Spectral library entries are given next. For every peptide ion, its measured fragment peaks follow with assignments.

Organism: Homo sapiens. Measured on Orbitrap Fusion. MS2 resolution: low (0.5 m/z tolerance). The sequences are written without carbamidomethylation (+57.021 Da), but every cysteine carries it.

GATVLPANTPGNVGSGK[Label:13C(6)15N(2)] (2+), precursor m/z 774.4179
137.10: 56 (y1-18), 141.11: 41, 155.12: 60 (y1)
169.13: 57, 173.12: 85, 185.15: 77
201.14: 71, 212.14: 354 (y2), 213.14: 86
230.13: 271 (b3), 231.08: 45, 269.14: 41
280.18: 42, 283.19: 219, 284.17: 56
298.18: 56, 299.17: 40 (y3), 301.16: 99 (a4)
311.20: 442 (b4-18), 312.18: 110, 325.21: 146
326.20: 45, 329.15: 232 (b4), 330.12: 55
340.23: 50, 343.24: 53, 353.19: 54 (y8-18^2)
356.16: 114 (y4), 368.17: 41, 369.22: 44
379.21: 80, 380.20: 41, 384.17: 83
396.28: 94, 397.20: 95, 414.21: 96 (a5)
424.25: 124 (b5-18), 425.21: 51, 442.27: 51 (b5)
455.26: 59 (y5), 544.98: 66, 553.70: 80 (y12^2)
554.38: 117, 569.31: 46 (y6), 705.33: 49 (y8-18)
706.34: 59, 723.40: 627 (y8), 724.36: 223
734.34: 44, 751.42: 81, 824.41: 121 (y9)
825.46: 47 (b9), 938.46: 114 (y10), 939.44: 59 (y10 iso1)
1009.47: 90 (y11), 1010.47: 48 (y11 iso1), 1088.52: 100 (y12-18)
1089.51: 142 (y12-17), 1090.49: 68 (y12-17 iso1), 1106.53: 999 (y12)
1107.51: 563 (y12 iso1), 1108.49: 174, 1219.59: 110 (y13)
1220.58: 63 (y13 iso1)
Posterior probability: 99%

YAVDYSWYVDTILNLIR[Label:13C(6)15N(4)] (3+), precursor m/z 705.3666
159.03: 235 (imm W), 185.14: 273 (y1), 187.11: 139
199.16: 69, 207.13: 247 (a2), 215.11: 120
217.03: 87 (b2-18), 228.13: 113, 235.11: 361 (b2)
251.10: 52, 274.08: 73, 280.19: 74 (y2-18)
298.24: 180 (y2), 322.18: 73, 341.26: 103
343.22: 86, 350.14: 62, 378.23: 94
411.30: 116 (y3), 419.16: 86, 437.20: 75
449.24: 81 (b4), 490.23: 67, 508.34: 64 (y4-17)
513.24: 64, 518.21: 60, 524.42: 57
525.39: 464 (y4), 526.33: 91 (y4 iso1), 534.23: 56
536.29: 65, 589.34: 55, 600.24: 56
612.28: 51 (b5), 637.54: 79, 638.46: 999 (y5)
639.45: 312 (y5 iso1), 640.41: 60, 681.34: 55 (b6-18)
699.38: 53, 751.52: 366 (y6), 752.54: 196 (y6 iso1)
786.37: 57 (b13-18^2), 808.52: 52, 852.56: 322 (y7)
853.52: 155 (y7 iso1), 854.52: 57, 867.37: 76 (b7-18)
885.39: 114 (b7), 949.55: 134 (y8-18), 950.59: 88 (y8-18 iso1)
967.60: 658 (y8), 968.55: 388 (y8 iso1), 969.58: 124
1012.51: 52, 1031.47: 56, 1048.55: 191 (b8)
1049.54: 103 (b8 iso1), 1066.65: 291 (y9), 1067.67: 162 (y9 iso1)
1211.66: 73, 1212.71: 68, 1229.73: 109 (y10)
1230.69: 98 (y10 iso1)
Posterior probability: 99%

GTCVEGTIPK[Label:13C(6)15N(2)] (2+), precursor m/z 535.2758
110.12: 71, 113.09: 96, 120.08: 80
129.11: 66, 131.13: 156 (a2), 133.06: 274
136.15: 60, 137.10: 222 (y1-18), 141.07: 118 (b2-18)
143.05: 173, 155.05: 153 (y1), 158.07: 98
159.02: 154 (b2), 169.01: 68, 171.05: 163
175.12: 101, 185.09: 69, 201.08: 61
210.13: 130, 212.11: 70, 215.05: 61
232.08: 250, 234.13: 193 (y2-18), 247.06: 63
251.13: 66, 252.15: 999 (y2), 260.05: 72
262.09: 73 (y5^2), 270.05: 67, 288.09: 76
301.05: 201 (b3-18), 327.06: 69, 365.14: 107 (y3)
369.20: 79, 376.93: 57, 383.20: 80
390.36: 64, 411.24: 82, 422.18: 120
441.42: 59, 456.24: 80 (y8^2), 461.26: 62
466.17: 60 (y4), 469.65: 86, 480.40: 76
523.29: 103 (y5), 529.18: 90 (b5-18), 569.22: 197
570.17: 79, 642.30: 63, 652.30: 319 (y6)
653.30: 123 (y6 iso1), 670.33: 462, 671.28: 133
751.43: 166 (y7), 752.39: 128, 769.43: 60
781.32: 102, 798.35: 111, 799.27: 80
899.31: 74, 911.42: 75 (y8), 956.34: 156
957.36: 122
Posterior probability: 98%

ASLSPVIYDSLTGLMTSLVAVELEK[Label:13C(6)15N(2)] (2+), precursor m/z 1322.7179
169.03: 373, 185.09: 301, 197.10: 604
201.13: 232, 226.08: 439, 254.18: 312 (b3-18)
266.15: 224 (y2-18), 284.17: 600 (y2), 300.12: 267
310.10: 543, 328.17: 262, 341.18: 280 (b4-18)
359.18: 223 (b4), 372.17: 999, 373.19: 302
397.24: 425 (y3), 413.23: 245, 438.23: 251 (b5-18)
456.17: 465 (b5), 526.30: 615 (y4), 527.32: 390
537.25: 347 (b6-18), 539.17: 225, 555.28: 516 (b6)
556.30: 275, 569.35: 247, 588.35: 412
625.34: 428 (y5), 626.29: 276, 650.24: 279 (b7-18)
668.37: 265 (b7), 669.33: 232, 675.30: 227
679.37: 510 (y6-17), 680.39: 289 (y6-17 iso1), 696.38: 685 (y6)
697.37: 246 (y6 iso1), 744.40: 236, 771.30: 249
795.47: 354 (y7), 813.36: 257 (b8-18), 908.48: 271 (y8)
923.45: 309, 995.48: 228 (y9), 997.61: 237
1096.57: 490 (y10), 1097.61: 288 (y10 iso1), 1117.55: 258
1134.55: 395, 1135.53: 332, 1227.56: 713 (y11)
1228.58: 325 (y11 iso1), 1243.68: 229 (y23^2), 1340.66: 231 (y12)
1397.69: 617 (y13), 1398.67: 377 (y13 iso1), 1498.73: 793 (y14)
1499.76: 492 (y14 iso1), 1698.80: 253 (y16), 1700.71: 233
1814.69: 303, 1815.80: 223, 1976.74: 331
1977.74: 524
Posterior probability: 99%

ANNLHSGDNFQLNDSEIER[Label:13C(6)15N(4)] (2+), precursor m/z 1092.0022
185.14: 521 (y1), 186.05: 373, 225.16: 147
300.12: 622 (b3), 301.15: 127, 314.14: 157 (y2)
385.14: 174 (a4), 413.18: 187 (b4), 427.28: 212 (y3)
505.22: 135, 522.31: 384 (a5), 523.20: 177
533.22: 120 (b5-17), 550.26: 424 (b5), 551.23: 158 (b5 iso1)
637.33: 260 (b6), 643.31: 789 (y5), 644.31: 255 (y5 iso1)
733.33: 148, 758.28: 172 (y6), 809.32: 150 (b8)
872.38: 327 (y7), 873.33: 180 (y7 iso1), 877.07: 345 (y15-18^2)
878.00: 233, 886.10: 731 (y15^2), 886.89: 254
985.46: 343 (y8), 986.40: 196 (y8 iso1), 999.67: 134 (y17^2)
1000.56: 221, 1001.48: 136, 1010.51: 268
1011.51: 166, 1062.55: 185, 1066.59: 128
1071.47: 125, 1074.65: 434, 1075.64: 176
1083.29: 689 (parent-18^2), 1084.12: 818, 1113.52: 249 (y9)
1114.48: 222 (y9 iso1), 1173.57: 144, 1198.45: 122 (b11)
1260.56: 215 (y10), 1261.56: 194 (y10 iso1), 1348.63: 177
1374.56: 486 (y11), 1375.57: 322 (y11 iso1), 1376.61: 131
1450.67: 193, 1451.68: 138, 1452.55: 148
1546.59: 434 (y13), 1547.56: 533, 1548.52: 208
1616.60: 161 (y14-17), 1633.64: 884 (y14), 1634.59: 999 (y14 iso1)
1635.62: 429, 1770.64: 251 (y15), 1771.64: 389
1772.61: 176
Posterior probability: 99%